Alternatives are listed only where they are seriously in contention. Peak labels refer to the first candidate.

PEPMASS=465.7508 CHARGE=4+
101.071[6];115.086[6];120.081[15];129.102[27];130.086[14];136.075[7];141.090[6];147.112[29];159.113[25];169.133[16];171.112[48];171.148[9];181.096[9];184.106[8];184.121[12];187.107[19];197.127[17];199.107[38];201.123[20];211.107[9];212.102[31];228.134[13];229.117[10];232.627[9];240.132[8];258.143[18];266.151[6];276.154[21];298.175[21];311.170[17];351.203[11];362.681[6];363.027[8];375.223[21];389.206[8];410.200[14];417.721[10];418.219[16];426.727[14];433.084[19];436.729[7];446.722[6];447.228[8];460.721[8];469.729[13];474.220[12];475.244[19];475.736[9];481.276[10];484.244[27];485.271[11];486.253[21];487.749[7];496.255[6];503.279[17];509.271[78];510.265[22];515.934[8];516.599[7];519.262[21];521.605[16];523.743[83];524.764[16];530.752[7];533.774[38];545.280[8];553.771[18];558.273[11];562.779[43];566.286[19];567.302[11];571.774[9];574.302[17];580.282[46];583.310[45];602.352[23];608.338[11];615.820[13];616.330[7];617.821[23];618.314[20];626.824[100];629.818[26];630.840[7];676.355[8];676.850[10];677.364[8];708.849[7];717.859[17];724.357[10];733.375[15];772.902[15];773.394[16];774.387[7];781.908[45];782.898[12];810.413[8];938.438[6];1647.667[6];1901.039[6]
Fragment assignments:
* 101.071 = immonium Q
* 129.102 = y1-H2O+
* 130.086 = y1-NH3+
* 147.112 = y1+
* 159.113 = internal VS-CO
* 169.133 = a2+
* 171.112 = internal PT-CO
* 181.096 = internal PT-H2O
* 184.106 = internal PN-CO
* 187.107 = internal VS
* 197.127 = b2+
* 199.107 = internal PT
* 201.123 = internal VE-CO
* 211.107 = internal VE-H2O
* 212.102 = internal PN
* 228.134 = internal VQ
* 229.117 = internal VE
* 258.143 = y2-H2O+
* 276.154 = y2+
* 298.175 = b3+
* 311.170 = internal PNV
* 375.223 = y3+
* 410.200 = internal PTPN
* 481.276 = a5+
* 484.244 = y8++
* 485.271 = y4-H2O+
* 486.253 = y4-NH3+
* 503.279 = y4+
* 509.271 = b5+
* 524.764 = y9-H2O++
* 533.774 = y9++
* 574.302 = y10-H2O++
* 583.310 = y10++
* 602.352 = y5+
* 608.338 = b6+
* 617.821 = y11-H2O++
* 618.314 = y11-NH3++
* 626.824 = y11++
* 676.355 = y12++
* 677.364 = b7-H2O+
* 733.375 = y13++
* 772.902 = y14-H2O++
* 773.394 = y14-NH3++
* 781.908 = y14++
Best hit: VPTPNVSVVDLVVQVEK, carrying a calcium ion in place of two protons (+37.947 Da) at an undetermined site 90%
Neutral mass: 1858.974 Da

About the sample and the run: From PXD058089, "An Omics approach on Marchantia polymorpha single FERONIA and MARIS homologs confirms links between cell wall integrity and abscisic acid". Organism: Marchantia polymorpha. The sample: run type: fraction series; material: thallus with rhizoids; pooled conditions: Tak-1, Tak-2, Mpfer-1, Mpmri-1; extract: strong cation exchange fractionation; fraction: SCX fraction 5. The proteins were cleaved with trypsin. Acquisition details: instrument Q Exactive Plus, fragmentation HCD.